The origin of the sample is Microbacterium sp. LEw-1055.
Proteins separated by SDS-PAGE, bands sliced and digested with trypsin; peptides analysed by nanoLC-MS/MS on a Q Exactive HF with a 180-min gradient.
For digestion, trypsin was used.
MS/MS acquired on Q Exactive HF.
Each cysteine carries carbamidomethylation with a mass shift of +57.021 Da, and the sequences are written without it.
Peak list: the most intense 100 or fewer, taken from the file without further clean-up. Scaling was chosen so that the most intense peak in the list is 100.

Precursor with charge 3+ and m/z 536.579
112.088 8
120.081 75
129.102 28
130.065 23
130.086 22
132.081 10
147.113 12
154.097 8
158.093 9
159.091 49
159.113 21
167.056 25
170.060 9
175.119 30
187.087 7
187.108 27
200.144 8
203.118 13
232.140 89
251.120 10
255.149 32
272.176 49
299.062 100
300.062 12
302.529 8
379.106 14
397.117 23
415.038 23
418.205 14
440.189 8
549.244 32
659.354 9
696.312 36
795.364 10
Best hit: EGRDPNGSVFMADGR
Match confidence: probable, 90%
Alternative assignments: none
Mods: none
Share of listed intensity explained: 35%
Backbone bonds with an ion: 5 of 14
Stretches of unproven order: E1-V9, A12-D13
Fragment annotation: 232.140 y2, 120.081 immonium F, 696.312 y6, 549.244 y5, 175.119 y1, 418.205 y4, 158.093 y1-NH3, 440.189 b4-H2O, 112.088 immonium R-NH3